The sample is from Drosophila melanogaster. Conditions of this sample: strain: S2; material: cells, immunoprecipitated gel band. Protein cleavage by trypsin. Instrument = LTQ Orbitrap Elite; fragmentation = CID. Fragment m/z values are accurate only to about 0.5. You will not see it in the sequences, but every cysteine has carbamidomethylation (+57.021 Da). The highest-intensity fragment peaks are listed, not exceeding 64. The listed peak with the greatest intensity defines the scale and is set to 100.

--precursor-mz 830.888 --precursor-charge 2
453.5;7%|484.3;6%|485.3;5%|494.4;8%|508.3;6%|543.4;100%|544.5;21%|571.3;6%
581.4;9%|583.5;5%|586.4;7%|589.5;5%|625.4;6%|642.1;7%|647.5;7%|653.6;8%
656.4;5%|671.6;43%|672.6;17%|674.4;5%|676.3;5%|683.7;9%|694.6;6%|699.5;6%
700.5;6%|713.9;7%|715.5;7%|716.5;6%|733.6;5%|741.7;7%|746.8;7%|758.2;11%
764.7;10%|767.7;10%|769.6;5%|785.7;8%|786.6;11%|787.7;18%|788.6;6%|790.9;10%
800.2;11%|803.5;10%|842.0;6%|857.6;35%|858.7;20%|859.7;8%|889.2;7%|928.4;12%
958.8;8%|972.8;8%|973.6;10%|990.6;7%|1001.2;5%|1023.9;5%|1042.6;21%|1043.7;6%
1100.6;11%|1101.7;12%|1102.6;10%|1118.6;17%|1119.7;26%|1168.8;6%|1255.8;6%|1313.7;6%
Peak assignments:
y5+: 543.4
y5+ iso1: 544.5
y10++: 586.4
y6-H2O+: 653.6
y6+: 671.6
y6+ iso1: 672.6
b6-H2O+: 715.5
y7+: 857.6
y7+ iso1: 858.7
y8+: 928.4
b8+: 990.6
y9+: 1042.6
y9+ iso1: 1043.7
b9-H2O+: 1100.6
b9+: 1118.6
y11-H2O+: 1313.7
Ranking:
#1 LSECENAWQPGTLR (prob. 90%)
PTMs: only the fixed ones
Chemical formula: C70H109N21O24S
Theoretical neutral mass: 1659.7675 Da
Explained intensity: 47%
Bonds covered: 6 of 13
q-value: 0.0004